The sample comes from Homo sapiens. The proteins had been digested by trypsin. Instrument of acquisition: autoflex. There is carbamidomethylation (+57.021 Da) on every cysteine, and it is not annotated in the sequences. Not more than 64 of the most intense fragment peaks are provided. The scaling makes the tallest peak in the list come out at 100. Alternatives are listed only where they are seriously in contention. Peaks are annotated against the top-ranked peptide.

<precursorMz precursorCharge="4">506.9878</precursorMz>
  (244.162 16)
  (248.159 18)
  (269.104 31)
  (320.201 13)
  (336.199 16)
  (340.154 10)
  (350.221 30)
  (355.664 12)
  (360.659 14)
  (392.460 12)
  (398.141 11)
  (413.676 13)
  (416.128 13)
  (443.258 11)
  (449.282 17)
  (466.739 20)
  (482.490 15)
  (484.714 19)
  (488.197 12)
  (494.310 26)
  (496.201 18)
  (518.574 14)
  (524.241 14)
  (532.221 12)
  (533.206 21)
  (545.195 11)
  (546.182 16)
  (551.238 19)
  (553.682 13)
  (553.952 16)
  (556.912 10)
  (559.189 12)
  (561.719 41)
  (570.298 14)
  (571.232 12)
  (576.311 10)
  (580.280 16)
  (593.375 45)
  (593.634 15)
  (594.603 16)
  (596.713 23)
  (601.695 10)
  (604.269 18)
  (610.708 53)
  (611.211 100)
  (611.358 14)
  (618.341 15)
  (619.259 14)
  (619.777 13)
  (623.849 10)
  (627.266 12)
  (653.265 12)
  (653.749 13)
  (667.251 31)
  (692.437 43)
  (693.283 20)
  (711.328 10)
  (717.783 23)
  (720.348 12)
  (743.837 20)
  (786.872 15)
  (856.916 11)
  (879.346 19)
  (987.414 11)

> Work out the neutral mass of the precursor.
2023.922 Da. Working: subtract the proton mass 1.00728 from the m/z, then multiply by 4.

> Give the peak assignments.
{"244.162": "y2 +PK", "494.310": "y4 +HI", "593.375": "y5 +V", "692.437": "y6 +V", "269.104": "b2 +MH", "398.141": "b3 +E", "553.682": "b8(2+)", "610.708": "b9(2+) +N", "667.251": "b10(2+) +L", "556.912": "b13(3+) +VVH", "594.603": "b14(3+) +I", "416.128": "b6-H2O(2+)", "879.346": "b7-H3PO4", "561.719": "b9-H3PO4(2+)", "601.695": "b9-H2O(2+)", "482.490": "prec-H3PO4(4+)", "336.199": "int. VVH", "449.282": "int. LVVH"}

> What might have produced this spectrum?
- MHEFHS[+79.9663]QENLVVHIPK: firm

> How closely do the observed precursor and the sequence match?
Calc. m/z 506.9908, error -5.8 ppm.

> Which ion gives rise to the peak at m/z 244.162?
Assignment for m/z 244.162: y2, i.e. the last 2 residues (PK), charge 1+.

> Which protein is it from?
StAR-related lipid transfer protein 13 (STARD13, Q9Y3M8), residues 384 to 399.

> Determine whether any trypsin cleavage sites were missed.
Zero.